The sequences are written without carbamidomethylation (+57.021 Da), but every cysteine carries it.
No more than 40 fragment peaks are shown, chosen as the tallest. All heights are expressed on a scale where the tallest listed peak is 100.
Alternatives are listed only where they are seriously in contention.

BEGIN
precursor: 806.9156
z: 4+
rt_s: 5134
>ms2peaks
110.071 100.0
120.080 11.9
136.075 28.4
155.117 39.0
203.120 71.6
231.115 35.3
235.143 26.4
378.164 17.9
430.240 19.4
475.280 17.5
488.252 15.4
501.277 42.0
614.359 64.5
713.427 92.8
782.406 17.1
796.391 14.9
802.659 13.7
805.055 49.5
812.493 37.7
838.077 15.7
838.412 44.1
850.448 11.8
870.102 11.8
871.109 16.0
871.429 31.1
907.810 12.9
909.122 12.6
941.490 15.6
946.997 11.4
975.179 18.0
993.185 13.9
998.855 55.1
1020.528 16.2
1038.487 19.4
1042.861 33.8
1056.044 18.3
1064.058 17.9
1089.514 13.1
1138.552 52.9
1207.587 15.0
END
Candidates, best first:
* VMATTGGTNLRDDIMRLDDTVHVVIATPGR | 90%
Mods: none
Calculated monoisotopic mass: 3223.6442 Da
Error: -3.4 ppm
Bond coverage: 11 of 29
Source protein: Probable ATP-dependent RNA helicase DDX6 (DDX6, P26196)
Species: Homo sapiens
Peak labels: 110.071 immonium H | 203.120 a2 | 231.115 b2 | 430.240 y4 | 475.280 y9^2+ | 501.277 y5 | 614.359 y6 | 713.427 y7 | 802.659 p-NH3^4+ | 805.055 b22^3+ | 812.493 y8 | 838.077 b23^3+ | 838.412 b23^3+ iso1 | 871.109 b24^3+ | 907.810 y25^3+ | 941.490 y26^3+ | 975.179 y27^3+ | 998.855 y28^3+ | 1038.487 b19^2+ | 1138.552 b21^2+

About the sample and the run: The material is from Homo sapiens. The sample: extract: whole proteome; method: triplex SILAC (light/medium/heavy), basic reversed-phase fractionation, Q Exactive; silac mix: light lenalidomide 1 uM, medium lenalidomide 10 uM, heavy DMSO; fraction: 18. Cleavage enzyme: trypsin. The peptide ions were fragmented by HCD.